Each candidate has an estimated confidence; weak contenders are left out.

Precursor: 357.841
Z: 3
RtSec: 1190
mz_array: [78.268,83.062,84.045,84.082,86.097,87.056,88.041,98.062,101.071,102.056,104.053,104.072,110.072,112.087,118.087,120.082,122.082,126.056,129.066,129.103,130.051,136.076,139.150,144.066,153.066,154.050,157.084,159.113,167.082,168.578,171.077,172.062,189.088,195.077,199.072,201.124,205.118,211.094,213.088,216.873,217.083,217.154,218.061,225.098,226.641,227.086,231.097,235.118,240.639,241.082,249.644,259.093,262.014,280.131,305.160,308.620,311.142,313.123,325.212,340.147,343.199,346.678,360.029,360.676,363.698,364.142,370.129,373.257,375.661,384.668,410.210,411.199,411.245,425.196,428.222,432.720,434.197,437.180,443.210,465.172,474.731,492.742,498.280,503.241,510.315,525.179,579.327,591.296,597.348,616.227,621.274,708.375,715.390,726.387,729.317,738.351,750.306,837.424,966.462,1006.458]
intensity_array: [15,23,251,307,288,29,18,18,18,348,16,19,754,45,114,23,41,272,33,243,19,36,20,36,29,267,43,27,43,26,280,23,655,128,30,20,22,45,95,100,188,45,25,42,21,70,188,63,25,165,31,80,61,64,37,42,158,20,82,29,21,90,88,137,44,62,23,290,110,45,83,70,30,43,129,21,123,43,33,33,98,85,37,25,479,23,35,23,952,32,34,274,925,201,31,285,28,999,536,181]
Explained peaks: 118.087 (y1), 217.154 (y2), 373.257 (y3), 510.315 (y4), 597.348 (y5), 726.387 (y6), 363.698 (y6(2+)), 428.222 (y7(2+)), 492.742 (y8(2+)), 217.083 (b2), 708.375 (y6-H2O), 837.424 (y7-H2O), 966.462 (y8-H2O), 199.072 (b2-H2O), 189.088 (a2), 225.098 (internal-SH), 231.097 (internal-EE-CO), 241.082 (internal-EE-H2O), 259.093 (internal-EE), 84.045 (E-H2O immonium), 102.056 (E immonium), 110.072 (H immonium), 112.087 (R-NH3 immonium)
Top candidate: SEEESHRVV (confidence 99%)
Modified residues: none | Chemical formula: C43H70N14O18 | Monoisotopic mass: 1070.4993 Da | Explained intensity: 53% | Bonds covered: 8 of 8 | Source protein: LysM and putative peptidoglycan-binding domain-containing protein 4 (LYSMD4, Q5XG99) | Species: Homo sapiens | Neutral mass: 1070.501 Da

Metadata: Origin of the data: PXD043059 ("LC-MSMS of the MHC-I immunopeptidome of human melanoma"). The sample was obtained from Homo sapiens. Recorded for this sample: extract: MHC class I immunoprecipitated peptides. There was no protease digestion in this experiment. Instrument used: orbitrap.